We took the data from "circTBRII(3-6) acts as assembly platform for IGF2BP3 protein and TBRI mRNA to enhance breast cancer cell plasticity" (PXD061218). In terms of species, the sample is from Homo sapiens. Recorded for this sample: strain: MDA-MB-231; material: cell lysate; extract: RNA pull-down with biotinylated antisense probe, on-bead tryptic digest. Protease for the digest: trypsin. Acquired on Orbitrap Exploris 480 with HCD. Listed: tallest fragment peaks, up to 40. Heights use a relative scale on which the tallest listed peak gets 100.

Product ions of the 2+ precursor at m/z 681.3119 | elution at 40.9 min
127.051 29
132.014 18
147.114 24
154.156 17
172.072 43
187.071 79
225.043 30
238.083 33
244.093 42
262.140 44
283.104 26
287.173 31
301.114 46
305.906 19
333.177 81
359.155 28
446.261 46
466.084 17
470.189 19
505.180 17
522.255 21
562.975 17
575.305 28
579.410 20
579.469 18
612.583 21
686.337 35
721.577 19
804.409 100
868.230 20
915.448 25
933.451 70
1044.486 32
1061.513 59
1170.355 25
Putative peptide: GGGEQETQELAS(fo)K
Estimated probability: 90%
Theoretical neutral mass: 1360.6107 Da | Intensity explained: 69% | Bonds covered: 9 of 12 | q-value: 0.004 | Protein: Transcriptional regulator protein Pur-beta (PURB, Q96QR8) | Precursor neutral mass: 1360.609 Da | Order not fixed by the main ion series: T7-Q8
Assignments:
147.114	y1
262.140	y2
333.177	y3
446.261	y4
575.305	y5
804.409	y7
933.451	y8
1061.513	y9
172.072	b3
301.114	b4
686.337	y6-17
915.448	y8-18
1044.486	y9-17
522.255	y9-18^2
283.104	b4-18
187.071	GE internal
244.093	GGE internal
359.155	QET internal